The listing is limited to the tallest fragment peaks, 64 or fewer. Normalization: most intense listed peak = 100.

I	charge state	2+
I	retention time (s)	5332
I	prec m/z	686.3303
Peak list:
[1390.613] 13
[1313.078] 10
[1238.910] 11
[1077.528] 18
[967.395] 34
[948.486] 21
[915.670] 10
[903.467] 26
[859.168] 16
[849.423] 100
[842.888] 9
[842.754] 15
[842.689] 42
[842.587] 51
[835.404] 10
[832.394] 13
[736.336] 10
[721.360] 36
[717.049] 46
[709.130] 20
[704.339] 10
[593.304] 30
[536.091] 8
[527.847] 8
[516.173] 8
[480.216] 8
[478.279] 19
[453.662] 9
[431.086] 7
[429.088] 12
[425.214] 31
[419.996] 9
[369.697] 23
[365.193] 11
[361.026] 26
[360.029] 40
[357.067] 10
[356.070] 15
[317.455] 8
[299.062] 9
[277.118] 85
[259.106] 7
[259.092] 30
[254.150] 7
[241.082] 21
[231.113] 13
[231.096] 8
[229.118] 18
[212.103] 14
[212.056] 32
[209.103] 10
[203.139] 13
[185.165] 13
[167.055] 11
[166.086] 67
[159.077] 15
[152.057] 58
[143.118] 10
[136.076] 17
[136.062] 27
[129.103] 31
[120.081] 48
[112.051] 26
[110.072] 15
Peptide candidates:
- LGGHLDQQVEEF	confident
Mods: none
Monoisotopic mass: 1370.6466 Da
Matched intensity: 37%
Bond coverage: 8 of 11
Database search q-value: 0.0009
Precursor neutral mass: 1370.646 Da
Interpreted peaks: 110.072 -> imm H | 120.081 -> imm F | 143.118 -> a2 | 166.086 -> y1 | 277.118 -> y2-H2O | 365.193 -> b4 | 425.214 -> b8++ | 478.279 -> b5 | 593.304 -> b6 | 704.339 -> b7-NH3 | 721.360 -> b7 | 832.394 -> b8-NH3 | 849.423 -> b8 | 948.486 -> b9 | 1077.528 -> b10

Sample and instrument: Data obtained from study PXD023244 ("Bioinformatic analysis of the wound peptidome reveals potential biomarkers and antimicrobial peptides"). Sample species: Homo sapiens. Recorded for this sample: material: wound fluid; method: Q Exactive HF-X, label free, data-dependent acquisition. Digestion enzyme: none used.